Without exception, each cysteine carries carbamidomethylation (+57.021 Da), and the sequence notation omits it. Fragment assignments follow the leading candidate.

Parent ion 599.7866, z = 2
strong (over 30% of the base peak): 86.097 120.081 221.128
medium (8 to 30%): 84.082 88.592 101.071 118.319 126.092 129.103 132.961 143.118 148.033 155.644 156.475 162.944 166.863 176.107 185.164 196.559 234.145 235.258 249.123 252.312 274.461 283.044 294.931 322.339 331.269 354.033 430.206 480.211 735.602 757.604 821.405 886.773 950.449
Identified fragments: 234.15 is y2, 480.21 is y4, 821.41 is y7, 950.45 is y8, 249.12 is b2, 129.10 is y1-H2O, 221.13 is a2, 84.08 is immonium K-NH3, 86.10 is immonium L/I, 120.08 is immonium F
Peptide call: TFEEIVMDSK
Confidence in the match: good
Next best: none found
Modifications: none; Chemical formula: C52H83N11O19S; Mass error: -0.1 ppm; Bonds covered: 4 of 9; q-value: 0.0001; Species: Sparus aurata; Residues whose order the peaks leave open: T1-F2, E4-V6, M7-D8, S9-K10

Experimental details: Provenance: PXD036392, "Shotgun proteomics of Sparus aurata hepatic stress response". Sample origin: Sparus aurata. Conditions of this sample: material: liver; trial: overcrowding; time: 54 days. Proteolytic enzyme: trypsin. Source instrument: Q Exactive.